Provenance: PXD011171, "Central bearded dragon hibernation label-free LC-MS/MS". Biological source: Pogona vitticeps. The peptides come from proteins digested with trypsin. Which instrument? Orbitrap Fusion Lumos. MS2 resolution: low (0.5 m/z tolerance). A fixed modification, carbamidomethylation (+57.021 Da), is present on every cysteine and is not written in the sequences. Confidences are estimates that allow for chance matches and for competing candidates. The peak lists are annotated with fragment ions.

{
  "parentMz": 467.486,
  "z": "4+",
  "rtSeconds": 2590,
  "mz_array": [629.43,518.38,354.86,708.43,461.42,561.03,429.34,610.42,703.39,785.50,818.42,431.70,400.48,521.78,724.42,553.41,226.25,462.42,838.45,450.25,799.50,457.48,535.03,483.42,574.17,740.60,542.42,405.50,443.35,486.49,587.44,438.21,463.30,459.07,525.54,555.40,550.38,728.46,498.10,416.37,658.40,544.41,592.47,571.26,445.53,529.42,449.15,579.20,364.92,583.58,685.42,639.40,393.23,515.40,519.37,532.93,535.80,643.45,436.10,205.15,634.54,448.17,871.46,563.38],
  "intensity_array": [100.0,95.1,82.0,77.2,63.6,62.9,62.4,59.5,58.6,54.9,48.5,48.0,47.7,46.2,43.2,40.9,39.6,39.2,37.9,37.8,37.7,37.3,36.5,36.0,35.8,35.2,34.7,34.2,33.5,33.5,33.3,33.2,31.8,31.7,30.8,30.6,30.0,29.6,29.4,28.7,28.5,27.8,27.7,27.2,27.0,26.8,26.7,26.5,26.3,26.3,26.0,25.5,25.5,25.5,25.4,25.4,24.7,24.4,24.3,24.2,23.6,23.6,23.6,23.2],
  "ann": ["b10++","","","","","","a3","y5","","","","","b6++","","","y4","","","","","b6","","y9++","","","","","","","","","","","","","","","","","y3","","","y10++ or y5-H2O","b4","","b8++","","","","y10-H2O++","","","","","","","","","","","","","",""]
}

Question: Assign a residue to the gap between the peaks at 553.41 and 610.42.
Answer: The separation is 57.01, consistent with glycine (G) at residue mass 57.02.

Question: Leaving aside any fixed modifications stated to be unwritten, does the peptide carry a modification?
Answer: None.

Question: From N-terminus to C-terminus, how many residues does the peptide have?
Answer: Residue count: 15.

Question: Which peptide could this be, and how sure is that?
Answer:
#1 WNRNLDEETVGHQLR (0.99)

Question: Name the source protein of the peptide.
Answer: Protein phosphatase 1 regulatory subunit (PPP1R12B, A0A6J0SPH2), residues 760 to 774.